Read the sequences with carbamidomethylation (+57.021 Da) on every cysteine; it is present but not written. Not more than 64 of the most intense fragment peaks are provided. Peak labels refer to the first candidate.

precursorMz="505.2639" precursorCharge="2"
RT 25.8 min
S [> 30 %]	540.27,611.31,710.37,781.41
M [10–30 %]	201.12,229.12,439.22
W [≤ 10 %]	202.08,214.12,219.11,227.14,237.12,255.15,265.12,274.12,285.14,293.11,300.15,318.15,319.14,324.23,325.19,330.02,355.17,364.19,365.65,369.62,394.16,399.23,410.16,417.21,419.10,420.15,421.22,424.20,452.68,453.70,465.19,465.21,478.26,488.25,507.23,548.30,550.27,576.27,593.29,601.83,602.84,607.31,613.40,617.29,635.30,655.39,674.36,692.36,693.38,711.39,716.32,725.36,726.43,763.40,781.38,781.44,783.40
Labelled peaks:
ion	m/z
a2	201.12
b2	229.12
internal TY	265.12
internal YE	293.11
b3	300.15
y3	439.22
y4	540.27
y5-H2O	593.29
y5	611.31
y6-H2O	692.36
y6	710.37
y7-H2O	763.40
y7	781.41
Top candidate: DIAVATYEK
Conf.: confident, 99%
Runners-up: nothing close
Mods: none
Formula: C45H72N10O16
Intensity explained: 66%
Bond coverage: 5 of 8
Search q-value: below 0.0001
Protein's organism: Caulobacter vibrioides
Precursor neutral mass: 1008.513 Da

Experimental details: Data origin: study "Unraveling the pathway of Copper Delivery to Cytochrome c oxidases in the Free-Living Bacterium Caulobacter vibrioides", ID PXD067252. In terms of species, the sample is from Caulobacter vibrioides NA1000. Conditions of this sample: strain: NA1000; material: whole cells. Proteins were subjected to digestion with trypsin. Acquisition was done on timsTOF Pro.